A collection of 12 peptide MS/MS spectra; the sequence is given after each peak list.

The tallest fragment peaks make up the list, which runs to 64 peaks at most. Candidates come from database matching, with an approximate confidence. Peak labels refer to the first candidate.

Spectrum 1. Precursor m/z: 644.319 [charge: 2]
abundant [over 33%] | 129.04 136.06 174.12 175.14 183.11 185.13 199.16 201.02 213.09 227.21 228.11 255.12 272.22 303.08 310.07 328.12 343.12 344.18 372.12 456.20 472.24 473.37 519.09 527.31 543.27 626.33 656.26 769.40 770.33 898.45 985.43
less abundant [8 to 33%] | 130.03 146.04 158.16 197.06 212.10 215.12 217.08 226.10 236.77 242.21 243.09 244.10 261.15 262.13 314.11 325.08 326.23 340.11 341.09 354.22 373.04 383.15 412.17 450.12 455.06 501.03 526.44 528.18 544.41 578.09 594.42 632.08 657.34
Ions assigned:
175.14	y1 +R
272.22	y2 +P
343.12	y3 +A
456.20	y4 +L
527.31	y5 +A
656.26	y6 +E
769.40	y7 +L
898.45	y8 +E
985.43	y9 +S
174.12	b1 +(ac)-M
303.08	b2 +E
519.09	b4 +SE
632.08	b5 +L
325.08	y3-18
372.12	b3-18
501.03	b4-18
146.04	a1
528.18	y5 M+1
657.34	y6 M+1
Best hit: (ac)-MESELEALAPR (very strong)
Modified residues: acetylation on the N-terminus; Explained intensity: 38%; From protein: Uncharacterized protein C2orf72 homolog (Q9CYS6); Observed mass: 1286.623 Da

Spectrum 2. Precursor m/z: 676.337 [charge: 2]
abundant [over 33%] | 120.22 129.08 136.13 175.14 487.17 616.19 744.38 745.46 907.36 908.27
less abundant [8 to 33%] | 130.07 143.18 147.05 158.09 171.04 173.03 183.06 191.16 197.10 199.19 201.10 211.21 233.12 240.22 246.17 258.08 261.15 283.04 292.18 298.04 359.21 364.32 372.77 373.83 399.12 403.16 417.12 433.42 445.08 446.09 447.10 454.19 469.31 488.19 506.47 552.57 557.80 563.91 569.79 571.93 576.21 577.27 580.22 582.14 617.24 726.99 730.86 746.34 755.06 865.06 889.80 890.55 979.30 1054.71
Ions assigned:
175.14	y1 +R
246.17	y2 +A
359.21	y3 +L
487.17	y4 +Q
616.19	y5 +E
744.38	y6 +K
372.77	y6^2
907.36	y7 +Y
454.19	y7^2
298.04	b3 +(-nh3)-QDA
445.08	b4 +F
417.12	a4
136.13	Imm-Y
446.09	b4 M+1
488.19	y4 M+1
617.24	y5 M+1
745.46	y6 M+1
Best hit: (-nh3)-QDAFYKEQLAR (very strong)
Modified residues: ammonia loss on the N-terminus; Explained intensity: 46%; From protein: MICOS complex subunit Mic19 (Chchd3, Q9CRB9); Observed mass: 1350.659 Da

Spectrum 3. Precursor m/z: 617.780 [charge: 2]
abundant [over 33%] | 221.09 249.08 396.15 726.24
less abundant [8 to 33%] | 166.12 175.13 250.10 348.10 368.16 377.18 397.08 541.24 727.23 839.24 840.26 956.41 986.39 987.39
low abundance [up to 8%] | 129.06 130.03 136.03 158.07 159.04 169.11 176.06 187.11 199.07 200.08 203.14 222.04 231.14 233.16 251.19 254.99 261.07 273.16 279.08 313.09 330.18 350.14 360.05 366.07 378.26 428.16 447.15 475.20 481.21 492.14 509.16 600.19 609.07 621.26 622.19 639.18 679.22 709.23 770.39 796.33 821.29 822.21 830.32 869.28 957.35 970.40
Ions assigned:
175.13	y1 +R
377.18	y3 +SD
639.18	y5 +FD
726.24	y6 +S
839.24	y7 +I
986.39	y8 +F
249.08	b2 +(-nh3)-QH
396.15	b3 +F
509.16	b4 +I
158.07	y1-17
273.16	y2-17
475.20	y4-17
621.26	y5-18
622.19	y5-17
709.23	y6-17
821.29	y7-18
231.14	b2-18
221.09	a2
368.16	a3
481.21	a4
830.32	a7
397.08	b3 M+1
727.23	y6 M+1
840.26	y7 M+1
987.39	y8 M+1
Best hit: (-nh3)-QHFISFDSDR (very strong)
Modified residues: ammonia loss on the N-terminus; Explained intensity: 68%; From protein: Sorcin (Sri, Q6P069); Observed mass: 1233.545 Da

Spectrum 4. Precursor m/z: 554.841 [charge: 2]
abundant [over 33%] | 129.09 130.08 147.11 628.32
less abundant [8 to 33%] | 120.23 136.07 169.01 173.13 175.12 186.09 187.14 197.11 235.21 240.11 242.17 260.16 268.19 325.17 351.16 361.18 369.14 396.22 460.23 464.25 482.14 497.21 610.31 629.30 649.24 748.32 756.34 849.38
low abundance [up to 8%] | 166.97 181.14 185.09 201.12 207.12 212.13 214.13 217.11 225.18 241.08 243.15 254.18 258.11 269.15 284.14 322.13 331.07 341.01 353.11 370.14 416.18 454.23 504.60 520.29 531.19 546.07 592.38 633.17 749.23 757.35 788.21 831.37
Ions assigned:
147.11	y1 +K
260.16	y2 +I
361.18	y3 +T
460.23	y4 +V
531.19	y5 +A
628.32	y6 +P
756.34	y7 +K
240.11	b2 +(-nh3)-QQ
353.11	b3 +I
649.24	b6 +KPA
748.32	b7 +V
849.38	b8 +T
129.09	y1-18
242.17	y2-18
610.31	y6-18
464.25	b4-17
831.37	b8-18
212.13	a2
325.17	a3
629.30	y6 M+1
Best hit: (-nh3)-QQIKPAVTIK (very strong)
Modified residues: ammonia loss on the N-terminus; Explained intensity: 49%; From protein: COMM domain-containing protein 2 (Commd2, Q8BXC6); Observed mass: 1107.667 Da

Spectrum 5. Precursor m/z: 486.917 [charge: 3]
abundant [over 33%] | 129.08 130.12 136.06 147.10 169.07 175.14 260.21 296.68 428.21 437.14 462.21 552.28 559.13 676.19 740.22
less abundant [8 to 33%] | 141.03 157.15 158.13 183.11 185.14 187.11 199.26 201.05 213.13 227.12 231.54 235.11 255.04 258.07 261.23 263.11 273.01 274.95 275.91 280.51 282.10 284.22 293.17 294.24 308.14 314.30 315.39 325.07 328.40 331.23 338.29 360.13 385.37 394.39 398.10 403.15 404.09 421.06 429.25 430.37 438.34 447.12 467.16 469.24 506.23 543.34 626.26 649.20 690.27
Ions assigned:
147.10	y1 +K
260.21	y2 +L
331.23	y3 +A
428.21	y4 +P
543.34	y5 +D
690.27	y6 +M(ox)
462.21	b4
559.13	b5 +P
385.37	b7^2 +PL
129.08	y1-18
183.11	b2-17
429.25	y4 M+1
Best hit: AKDM(ox)PPLM(ox)DPALK (very strong)
Modified residues: oxidation on M4 and oxidation on M8; Explained intensity: 28%; From protein: Glutathione S-transferase theta-3 (Gstt3, Q99L20); Observed mass: 1457.729 Da

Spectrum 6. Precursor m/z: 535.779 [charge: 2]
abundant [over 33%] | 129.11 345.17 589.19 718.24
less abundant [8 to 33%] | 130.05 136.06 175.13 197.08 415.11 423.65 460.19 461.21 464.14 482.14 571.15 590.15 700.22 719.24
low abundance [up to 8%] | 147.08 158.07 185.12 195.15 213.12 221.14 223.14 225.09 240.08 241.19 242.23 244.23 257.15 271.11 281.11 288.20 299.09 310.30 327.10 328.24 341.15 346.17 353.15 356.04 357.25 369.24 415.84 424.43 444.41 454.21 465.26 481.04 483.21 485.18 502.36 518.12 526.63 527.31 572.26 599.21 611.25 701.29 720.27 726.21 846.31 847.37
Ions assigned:
175.13	y1 +R
288.20	y2 +L
345.17	y3 +G
460.19	y4 +D
589.19	y5 +E
718.24	y6 +E
846.31	y7 +K
423.65	y7^2
225.09	b2 +(-nh3)-QL
353.15	b3 +K
482.14	b4 +E
611.25	b5 +E
726.21	b6 +D
158.07	y1-17
271.11	y2-17
327.10	y3-18
571.15	y5-18
700.22	y6-18
464.14	b4-18
197.08	a2
454.21	a4
483.21	b4 M+1
590.15	y5 M+1
719.24	y6 M+1
Best hit: (-nh3)-QLKEEDGLR (very strong)
Modified residues: ammonia loss on the N-terminus; Explained intensity: 55%; From protein: Vesicle-associated membrane protein-associated protein B (Vapb, Q9QY76); Observed mass: 1069.543 Da

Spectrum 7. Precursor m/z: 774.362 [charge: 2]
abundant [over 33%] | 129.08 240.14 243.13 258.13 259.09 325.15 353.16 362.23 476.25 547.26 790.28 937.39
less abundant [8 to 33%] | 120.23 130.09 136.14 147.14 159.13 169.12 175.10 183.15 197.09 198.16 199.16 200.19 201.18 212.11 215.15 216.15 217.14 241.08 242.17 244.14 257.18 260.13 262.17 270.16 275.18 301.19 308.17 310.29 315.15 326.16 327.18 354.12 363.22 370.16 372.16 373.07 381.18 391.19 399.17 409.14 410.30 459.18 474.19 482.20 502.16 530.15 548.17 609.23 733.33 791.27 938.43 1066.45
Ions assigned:
147.14	y1 +K
275.18	y2 +Q
362.23	y3 +S
476.25	y4 +N
547.26	y5 +A
733.33	y6 +W
790.28	y7 +G
937.39	y8 +F
1066.45	y9 +E
240.14	b2 +(-nh3)-QQ
353.16	b3 +L
482.20	b4 +E
129.08	y1-18
257.18	y2-18
258.13	y2-17
459.18	y4-17
212.11	a2
325.15	a3
159.13	Imm-W
354.12	b3 M+1
363.22	y3 M+1
548.17	y5 M+1
791.27	y7 M+1
938.43	y8 M+1
Best hit: (-nh3)-QQLEEFGWANSQK (very strong)
Modified residues: ammonia loss on the N-terminus; Explained intensity: 53%; From protein: Dual specificity protein phosphatase 15 (Dusp15, Q8R4V2); Observed mass: 1546.709 Da

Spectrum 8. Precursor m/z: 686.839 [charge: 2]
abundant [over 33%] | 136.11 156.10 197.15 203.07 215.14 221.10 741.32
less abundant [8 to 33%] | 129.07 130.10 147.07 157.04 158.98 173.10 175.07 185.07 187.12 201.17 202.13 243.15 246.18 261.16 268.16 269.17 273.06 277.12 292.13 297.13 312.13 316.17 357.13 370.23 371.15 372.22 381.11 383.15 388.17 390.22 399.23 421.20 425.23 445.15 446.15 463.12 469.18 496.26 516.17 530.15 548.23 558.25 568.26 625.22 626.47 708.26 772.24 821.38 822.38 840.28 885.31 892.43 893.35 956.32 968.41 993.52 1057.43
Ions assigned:
147.07	y1 +K
246.18	y2 +V
496.26	y4 +SY
625.22	y5 +E
772.24	y6 +M(ox)
885.31	y7 +L
956.32	y8 +A
1057.43	y9 +T
203.07	b2 +SD
316.17	b3 +L
129.07	y1-18
185.07	b2-18
399.23	b4-18
175.07	a2
136.11	Imm-Y
Best hit: SDLTALM(ox)ESYVK (very strong)
Modified residues: oxidation on M7; Explained intensity: 27%; From protein: Ciliary neurotrophic factor (Cntf, P51642); Observed mass: 1371.663 Da

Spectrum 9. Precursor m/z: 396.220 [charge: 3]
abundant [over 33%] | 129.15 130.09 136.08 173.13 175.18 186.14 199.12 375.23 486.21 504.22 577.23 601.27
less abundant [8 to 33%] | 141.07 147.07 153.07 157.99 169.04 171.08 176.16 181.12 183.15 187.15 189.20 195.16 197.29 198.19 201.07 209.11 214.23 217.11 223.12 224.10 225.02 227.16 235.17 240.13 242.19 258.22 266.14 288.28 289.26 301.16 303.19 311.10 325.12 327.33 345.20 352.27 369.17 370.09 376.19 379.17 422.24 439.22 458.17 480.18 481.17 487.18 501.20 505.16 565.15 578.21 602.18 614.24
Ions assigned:
175.18	y1 +R
288.28	y2 +L
375.23	y3 +S
504.22	y4 +E
601.27	y5 +P
301.16	y5^2
171.08	b1 +(ac)-K
186.14	b3^2 +VT
242.19	a2
376.19	y3 M+1
602.18	y5 M+1
Best hit: (ac)-KVTNTPESLR (strong); or K(ac)VTNTPESLR (very weak)
Positional isomers that this scan does not fully resolve.
Modified residues: acetylation on the N-terminus; Explained intensity: 29%; From protein: Disintegrin and metalloproteinase domain-containing protein 19 (Adam19, O35674); Observed mass: 1185.638 Da

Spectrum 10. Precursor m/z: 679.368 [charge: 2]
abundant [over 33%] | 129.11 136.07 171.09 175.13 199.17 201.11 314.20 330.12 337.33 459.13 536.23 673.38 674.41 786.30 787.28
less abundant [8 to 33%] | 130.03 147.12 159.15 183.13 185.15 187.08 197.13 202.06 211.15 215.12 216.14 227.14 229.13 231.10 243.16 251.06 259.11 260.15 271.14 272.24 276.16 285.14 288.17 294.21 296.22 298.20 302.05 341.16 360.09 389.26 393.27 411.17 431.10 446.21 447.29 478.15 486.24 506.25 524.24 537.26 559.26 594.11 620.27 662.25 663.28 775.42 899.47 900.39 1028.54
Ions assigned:
175.13	y1 +R
288.17	y2 +L
389.26	y3 +T
536.23	y4 +F
673.38	y5 +H
337.33	y5^2
786.30	y6 +L
899.47	y7 +I
1028.54	y8 +E
259.11	b2 +(-nh3)-QF
330.12	b3 +A
459.13	b4 +E
271.14	y2-17
231.10	a2
302.05	a3
431.10	a4
537.26	y4 M+1
674.41	y5 M+1
900.39	y7 M+1
Best hit: (-nh3)-QFAEILHFTLR (very strong)
Modified residues: ammonia loss on the N-terminus; Explained intensity: 39%; From protein: CYFIP-related Rac1 interactor B (Cyrib, Q921M7); Observed mass: 1356.721 Da

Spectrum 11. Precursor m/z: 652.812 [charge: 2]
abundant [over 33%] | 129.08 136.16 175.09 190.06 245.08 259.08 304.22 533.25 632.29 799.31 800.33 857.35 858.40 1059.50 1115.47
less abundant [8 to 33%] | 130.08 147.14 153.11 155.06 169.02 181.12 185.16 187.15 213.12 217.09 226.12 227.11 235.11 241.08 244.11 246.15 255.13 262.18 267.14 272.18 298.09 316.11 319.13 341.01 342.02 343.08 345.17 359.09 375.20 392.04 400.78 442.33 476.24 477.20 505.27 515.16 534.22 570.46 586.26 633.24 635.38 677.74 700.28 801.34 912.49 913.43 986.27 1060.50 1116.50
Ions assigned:
175.09	y1 +R
262.18	y2 +S
375.20	y3 +L
476.24	y4 +T
533.25	y5 +G
632.29	y6 +V
800.33	y8 +PA
400.78	y8^2
857.35	y9 +G
1115.47	y11 +EE
190.06	b1 +(ac)-M(ox)
319.13	b2 +E
244.11	y2-18
245.08	y2-17
534.22	y5 M+1
801.34	y8 M+1
858.40	y9 M+1
1116.50	y11 M+1
Best hit: (ac)-M(ox)EEGPAVGTLSR (very strong)
Modified residues: acetylation on the N-terminus and oxidation on M1; Explained intensity: 41%; From protein: Biogenesis of lysosome-related organelles complex 1 subunit 4 (Bloc1s4, Q8VED2); Observed mass: 1303.609 Da

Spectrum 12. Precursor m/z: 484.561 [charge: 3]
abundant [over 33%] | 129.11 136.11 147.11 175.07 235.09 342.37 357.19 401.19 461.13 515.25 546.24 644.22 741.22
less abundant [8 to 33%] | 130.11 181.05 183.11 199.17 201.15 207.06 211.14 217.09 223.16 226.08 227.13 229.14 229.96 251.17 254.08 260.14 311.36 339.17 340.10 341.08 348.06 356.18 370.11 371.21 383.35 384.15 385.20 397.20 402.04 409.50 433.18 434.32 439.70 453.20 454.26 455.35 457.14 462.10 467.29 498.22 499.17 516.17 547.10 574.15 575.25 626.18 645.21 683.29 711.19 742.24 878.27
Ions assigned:
175.07	y1 +R
401.19	y3 +PE
201.15	y3^2
515.25	y4 +N
644.22	y5 +E
741.22	y6 +P
878.27	y7 +H
439.70	y7^2
227.13	b2 +(-nh3)-QD
461.13	b4 +PH
574.15	b5 +L
711.19	b6 +H
356.18	b6^2
384.15	y3-17
498.22	y4-17
433.18	a4
402.04	y3 M+1
462.10	b4 M+1
516.17	y4 M+1
575.25	b5 M+1
645.21	y5 M+1
742.24	y6 M+1
Best hit: (-nh3)-QDPHLHPENPER (very strong)
Modified residues: ammonia loss on the N-terminus; Explained intensity: 39%; From protein: Large ribosomal subunit protein bL28m (Mrpl28, Q9D1B9); Observed mass: 1450.661 Da

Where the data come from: Organism of origin: Mus musculus. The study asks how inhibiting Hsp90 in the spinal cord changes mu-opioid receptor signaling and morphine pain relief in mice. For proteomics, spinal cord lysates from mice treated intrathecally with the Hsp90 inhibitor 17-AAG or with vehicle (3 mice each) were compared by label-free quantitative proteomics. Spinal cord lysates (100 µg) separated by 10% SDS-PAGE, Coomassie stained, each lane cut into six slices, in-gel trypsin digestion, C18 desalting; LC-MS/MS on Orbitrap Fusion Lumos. Instrument = Orbitrap Fusion Lumos. Fragments were measured at unit resolution, so match them within 0.5 m/z.